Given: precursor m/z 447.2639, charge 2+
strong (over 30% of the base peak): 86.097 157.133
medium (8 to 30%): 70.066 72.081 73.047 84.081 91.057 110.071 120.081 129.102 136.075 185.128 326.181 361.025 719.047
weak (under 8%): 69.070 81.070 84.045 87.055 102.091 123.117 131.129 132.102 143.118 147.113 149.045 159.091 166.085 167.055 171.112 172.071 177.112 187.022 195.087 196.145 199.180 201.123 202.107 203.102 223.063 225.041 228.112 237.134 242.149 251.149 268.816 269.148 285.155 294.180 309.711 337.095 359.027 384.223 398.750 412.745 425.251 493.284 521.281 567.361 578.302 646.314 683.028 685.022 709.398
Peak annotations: y1 +L = 132.102, y3 +HG = 326.181, y4 +V = 425.251, y7 +GNI = 709.398, b2 +AL = 185.128, b3 +G = 242.149, y2-H2O = 171.112, a2 = 157.133, int. GN = 172.071, int. HG = 195.087, int. VH = 237.134, int. LGN = 285.155, int. GNIV = 384.223, imm V = 72.081, imm L/I = 86.097, imm N = 87.055, imm H = 110.071
Match: ALGNIVHGL
Estimated probability: 0.99
Share of listed intensity explained: 51% | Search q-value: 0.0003 | Species: Homo sapiens | Measured neutral mass: 892.513 Da | Order not shown by the fragments: A1-L2, N4-I5, H7-G8

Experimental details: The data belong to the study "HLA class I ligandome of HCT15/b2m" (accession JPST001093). Source organism: Homo sapiens. Keep in mind that nobody digested this sample with a protease before measuring it. Instrument for these spectra: Q Exactive.